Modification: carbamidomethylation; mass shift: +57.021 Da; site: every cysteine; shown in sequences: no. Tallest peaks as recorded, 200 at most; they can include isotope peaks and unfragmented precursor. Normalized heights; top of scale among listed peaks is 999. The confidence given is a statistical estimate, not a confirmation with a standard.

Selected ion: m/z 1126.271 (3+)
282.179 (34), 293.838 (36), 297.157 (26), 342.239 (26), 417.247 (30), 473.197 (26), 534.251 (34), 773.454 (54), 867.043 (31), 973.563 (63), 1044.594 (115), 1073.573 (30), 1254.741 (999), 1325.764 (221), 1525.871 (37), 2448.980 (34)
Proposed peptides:
1) VAAYEVLNTFVQQSATESLAPIASLSGVILER (0.90)
Calculated mass: 3375.7926 Da
Share of listed intensity explained: 88%
Cleavages seen: 8 of 31
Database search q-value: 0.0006
Precursor neutral mass: 3375.791 Da
Order not shown by the fragments: V1-E5, V6-E17, S18-L19, P21-I22, S24-L25, S26-I29, L30-R32
Ions assigned: internal LAP at 282.18 | y3 at 417.25 | b5 at 534.25 | y7 at 773.45 | y9 at 973.56 | y10 at 1044.59 | y12 at 1254.74 | y13 at 1325.76 | y15 at 1525.87

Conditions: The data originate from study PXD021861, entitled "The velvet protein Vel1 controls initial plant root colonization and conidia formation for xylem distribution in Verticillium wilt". The sample under study is from Verticillium dahliae JR2. Sample conditions: strain: JR2; material: mycelium; medium: potato dextrose medium; time: 72 h growth; extract: GFP-Trap affinity pull-down. Protease used: trypsin. Run on Q Exactive HF. Fragment m/z values are singly charged equivalents where a charge could be assigned, and as recorded otherwise.